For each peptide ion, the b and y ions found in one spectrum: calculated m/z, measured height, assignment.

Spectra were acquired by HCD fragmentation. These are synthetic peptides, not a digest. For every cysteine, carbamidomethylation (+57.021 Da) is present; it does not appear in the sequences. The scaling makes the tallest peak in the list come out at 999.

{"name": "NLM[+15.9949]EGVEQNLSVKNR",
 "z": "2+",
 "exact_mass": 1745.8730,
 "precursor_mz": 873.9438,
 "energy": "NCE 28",
 "msms": [[175.119,120,"y1"],[228.134,253,"b2"],[289.162,272,"y2"],[375.170,465,"b3"],[417.257,519,"y3"],[504.212,186,"b4"],[516.325,175,"y4"],[544.296,30,"y9++"],[561.234,153,"b5"],[603.357,452,"y5"],[622.341,113,"y11++"],[660.302,214,"b6"],[686.863,115,"y12++"],[716.441,194,"y6"],[760.380,999,"y13++"],[789.345,89,"b7"],[816.922,210,"y14++"],[830.484,331,"y7"],[917.403,56,"b8"],[958.543,524,"y8"],[1031.446,70,"b9"],[1087.585,852,"y9"],[1144.530,78,"b10"],[1186.654,164,"y10"],[1231.562,31,"b11"],[1243.675,641,"y11"],[1372.718,478,"y12"],[1519.753,94,"y13"]]}

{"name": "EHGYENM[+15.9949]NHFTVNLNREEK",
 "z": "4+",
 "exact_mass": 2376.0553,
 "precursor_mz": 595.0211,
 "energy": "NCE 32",
 "msms": [[147.113,761,"y1"],[267.109,999,"b2"],[276.155,367,"y2"],[324.130,131,"b3"],[451.738,157,"y7++"],[501.272,207,"y8++"],[551.796,205,"y9++"],[625.330,413,"y10++"],[675.342,432,"y5"],[693.860,210,"y11++"],[701.310,161,"b17+++"],[704.325,237,"y17+++"],[788.426,344,"y6"],[881.420,234,"y14++"],[902.469,373,"y7"],[1102.585,163,"y9"]]}

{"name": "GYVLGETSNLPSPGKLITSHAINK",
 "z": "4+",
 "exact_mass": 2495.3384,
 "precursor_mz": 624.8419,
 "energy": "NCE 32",
 "msms": [[147.113,72,"y1"],[221.092,748,"b2"],[261.156,160,"y2"],[320.160,576,"b3"],[374.240,72,"y3"],[385.711,28,"y7++"],[426.922,19,"y12+++"],[433.245,41,"b4"],[445.277,53,"y4"],[488.284,50,"y14+++"],[498.795,14,"y9++"],[525.979,14,"y15+++"],[562.843,19,"y10++"],[582.336,55,"y5"],[593.004,22,"y17+++"],[619.309,40,"b6"],[626.686,29,"y18+++"],[639.880,564,"y12++"],[669.368,78,"y6"],[683.396,128,"y13++"],[688.708,25,"y20+++"],[708.376,15,"b21+++"],[726.402,21,"y21+++"],[731.922,999,"y14++"],[770.416,191,"y7"],[788.464,151,"y15++"],[807.388,16,"b8"],[845.486,109,"y16++"],[883.500,94,"y8"],[889.002,172,"y17++"],[939.526,175,"y18++"],[996.584,98,"y9"],[1004.047,31,"y19++"],[1032.558,127,"y20++"],[1034.515,15,"b10"],[1181.700,21,"y11"],[1278.753,48,"y12"],[1365.785,17,"y13"],[1462.838,51,"y14"]]}

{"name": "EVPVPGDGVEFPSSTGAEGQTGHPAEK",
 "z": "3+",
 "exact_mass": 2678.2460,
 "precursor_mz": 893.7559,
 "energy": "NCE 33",
 "msms": [[147.113,208,"y1"],[229.118,476,"b2"],[276.155,90,"y2"],[326.171,433,"b3"],[347.193,78,"y3"],[425.239,64,"b4"],[444.245,999,"y4"],[462.730,68,"y9++"],[527.252,115,"y10++"],[638.326,167,"y6"],[685.321,82,"y14++"],[739.373,169,"y7"],[751.362,120,"b8"],[777.363,412,"y16++"],[850.430,93,"b9"],[850.897,175,"y17++"],[867.432,83,"y8"],[924.453,395,"y9"],[1053.496,158,"y10"],[1128.014,723,"y23++"],[1181.555,202,"y12"],[1282.602,119,"y13"],[1456.666,117,"y15"],[1553.719,436,"y16"]]}

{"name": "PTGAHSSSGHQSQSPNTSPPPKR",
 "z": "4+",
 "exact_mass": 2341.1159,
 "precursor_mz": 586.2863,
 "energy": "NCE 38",
 "msms": [[175.119,95,"y1"],[199.108,42,"b2"],[200.637,6,"y3++"],[232.616,9,"b5++"],[249.163,140,"y4++"],[256.129,26,"b3"],[297.690,287,"y5++"],[327.166,47,"b4"],[341.206,29,"y6++"],[363.164,8,"b8++"],[400.267,165,"y3"],[421.522,16,"b13+++"],[450.532,52,"b14+++"],[460.204,47,"b10++"],[464.225,58,"b5"],[482.883,28,"b15+++"],[497.319,504,"y4"],[520.898,9,"b16+++"],[524.234,88,"b11++"],[551.257,14,"b6"],[554.580,19,"b17+++"],[567.750,74,"b12++"],[594.372,999,"y5"],[631.779,117,"b13++"],[648.293,10,"b20+++"],[675.295,261,"b14++"],[681.404,187,"y6"],[723.821,39,"b15++"],[725.321,14,"b8"],[780.843,122,"b16++"],[782.343,28,"b9"],[896.495,24,"y8"],[919.402,64,"b10"],[993.548,29,"y9"],[1047.460,29,"b11"],[1134.492,14,"b12"],[1262.551,16,"b13"],[1349.583,16,"b14"]]}

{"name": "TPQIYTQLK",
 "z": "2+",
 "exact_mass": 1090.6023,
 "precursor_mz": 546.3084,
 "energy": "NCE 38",
 "msms": [[147.113,999,"y1"],[199.108,559,"b2"],[260.197,418,"y2"],[327.166,213,"b3"],[388.255,130,"y3"],[489.303,328,"y4"],[495.785,380,"y8++"],[652.366,750,"y5"],[765.451,697,"y6"],[893.509,303,"y7"]]}

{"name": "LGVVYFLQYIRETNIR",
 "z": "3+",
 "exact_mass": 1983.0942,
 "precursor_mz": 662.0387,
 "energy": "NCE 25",
 "msms": [[171.113,47,"b2"],[270.181,206,"b3"],[288.203,6,"y2"],[369.250,68,"b4"],[451.264,7,"y7++"],[532.313,27,"b5"],[532.796,9,"y8++"],[596.825,61,"y9++"],[653.367,124,"y10++"],[679.381,11,"b6"],[726.902,336,"y11++"],[808.433,999,"y12++"],[857.967,691,"y13++"],[907.502,85,"y14++"],[936.012,260,"y15++"]]}

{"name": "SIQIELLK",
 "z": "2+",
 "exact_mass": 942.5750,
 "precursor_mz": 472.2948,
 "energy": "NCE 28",
 "msms": [[147.113,102,"y1"],[201.123,480,"b2"],[251.665,1,"y4++"],[260.197,107,"y2"],[329.182,120,"b3"],[372.237,112,"y6++"],[373.281,112,"y3"],[428.779,51,"y7++"],[442.266,10,"b4"],[502.324,143,"y4"],[571.309,12,"b5"],[615.408,352,"y5"],[684.393,7,"b6"],[743.466,999,"y6"],[797.477,2,"b7"],[856.550,6,"y7"]]}

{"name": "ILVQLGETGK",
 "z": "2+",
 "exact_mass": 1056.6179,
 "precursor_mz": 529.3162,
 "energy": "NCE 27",
 "msms": [[147.113,9,"y1"],[204.134,28,"y2"],[227.175,630,"b2"],[305.182,59,"y3"],[326.244,81,"b3"],[366.698,26,"y7++"],[416.232,165,"y8++"],[434.225,21,"y4"],[454.302,64,"b4"],[472.774,34,"y9++"],[491.246,266,"y5"],[567.386,29,"b5"],[604.330,341,"y6"],[732.389,409,"y7"],[831.457,999,"y8"],[944.541,194,"y9"]]}

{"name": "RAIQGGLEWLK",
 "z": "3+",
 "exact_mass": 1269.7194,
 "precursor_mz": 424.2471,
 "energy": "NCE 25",
 "msms": [[147.113,400,"y1"],[171.118,12,"b3++"],[228.146,316,"b2"],[235.148,365,"b4++"],[260.197,165,"y2"],[263.658,292,"b5++"],[292.169,67,"b6++"],[341.230,938,"b3"],[344.705,91,"y5++"],[373.216,27,"y6++"],[401.727,24,"y7++"],[446.276,346,"y3"],[469.288,237,"b4"],[506.272,13,"b9++"],[522.298,15,"y9++"],[526.310,140,"b5"],[575.319,926,"y4"],[583.331,523,"b6"],[688.403,292,"y5"],[696.415,80,"b7"],[745.424,221,"y6"],[802.446,999,"y7"],[825.458,73,"b8"],[1011.537,42,"b9"]]}